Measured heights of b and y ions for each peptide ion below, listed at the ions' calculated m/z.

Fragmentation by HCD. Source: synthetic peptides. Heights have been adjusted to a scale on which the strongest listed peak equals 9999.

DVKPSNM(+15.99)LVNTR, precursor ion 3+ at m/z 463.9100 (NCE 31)
175.12 [1188] "y1"
215.10 [1152] "b2"
245.14 [91] "y4^2+"
276.17 [622] "y2"
321.17 [305] "b6^2+"
343.20 [618] "b3"
390.21 [6088] "y3"
394.68 [1622] "b7^2+"
440.25 [133] "b4"
489.28 [9999] "y4"
524.27 [1072] "y9^2+"
527.28 [287] "b5"
588.31 [2629] "y10^2+"
602.36 [4135] "y5"
641.33 [3105] "b6"
749.40 [290] "y6"
788.36 [1542] "b7"
863.44 [102] "y7"
901.44 [362] "b8"
950.47 [359] "y8"
1047.53 [401] "y9"

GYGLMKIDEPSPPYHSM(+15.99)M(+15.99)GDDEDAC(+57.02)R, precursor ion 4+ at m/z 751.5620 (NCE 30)
175.12 [449] "y1"
221.09 [2839] "b2"
278.11 [2873] "b3"
391.20 [1285] "b4"
406.19 [2350] "y3"
521.21 [1588] "y4"
522.24 [503] "b5"
604.89 [4785] "y15^3+"
650.26 [1341] "y5"
666.25 [1401] "y17^3+"
728.25 [640] "y12^2+"
763.42 [563] "b7"
765.28 [1842] "y6"
828.34 [685] "b22^3+"
858.31 [4328] "y14^2+"
878.44 [1193] "b8"
906.83 [9999] "y15^2+"
928.39 [1525] "y24^3+"
937.33 [533] "y8"
950.35 [1306] "y16^2+"
998.88 [1709] "y17^2+"
1007.49 [6855] "b9"
1191.57 [1465] "b11"

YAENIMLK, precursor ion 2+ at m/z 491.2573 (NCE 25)
147.11 [1350] "y1"
235.11 [4328] "b2"
260.20 [1286] "y2"
364.15 [402] "b3"
391.24 [989] "y3"
409.73 [143] "y7^2+"
504.32 [404] "y4"
591.28 [198] "b5"
618.36 [1832] "y5"
747.41 [9999] "y6"
818.44 [6752] "y7"